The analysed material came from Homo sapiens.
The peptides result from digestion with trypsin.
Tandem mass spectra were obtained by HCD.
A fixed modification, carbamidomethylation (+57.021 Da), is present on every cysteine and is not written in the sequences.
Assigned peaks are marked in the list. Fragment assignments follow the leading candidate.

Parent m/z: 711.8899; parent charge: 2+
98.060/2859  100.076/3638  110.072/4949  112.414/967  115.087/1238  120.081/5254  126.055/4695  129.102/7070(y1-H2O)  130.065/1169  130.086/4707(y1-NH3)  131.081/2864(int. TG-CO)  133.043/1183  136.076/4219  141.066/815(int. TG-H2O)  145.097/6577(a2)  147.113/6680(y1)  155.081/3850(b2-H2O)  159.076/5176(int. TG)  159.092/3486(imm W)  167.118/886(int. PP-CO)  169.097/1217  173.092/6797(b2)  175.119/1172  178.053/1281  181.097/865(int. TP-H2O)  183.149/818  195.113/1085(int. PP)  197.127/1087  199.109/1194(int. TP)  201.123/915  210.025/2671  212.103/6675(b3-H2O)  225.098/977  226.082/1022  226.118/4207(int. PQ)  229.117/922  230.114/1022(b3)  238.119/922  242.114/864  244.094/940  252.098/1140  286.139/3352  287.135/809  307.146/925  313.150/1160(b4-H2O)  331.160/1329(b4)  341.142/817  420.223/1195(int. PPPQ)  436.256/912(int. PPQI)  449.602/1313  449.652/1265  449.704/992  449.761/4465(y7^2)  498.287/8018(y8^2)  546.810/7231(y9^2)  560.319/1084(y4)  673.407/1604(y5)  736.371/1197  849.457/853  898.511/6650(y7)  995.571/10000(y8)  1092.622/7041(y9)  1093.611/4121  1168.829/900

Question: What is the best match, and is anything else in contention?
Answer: ATGTPPPQINWLK 99%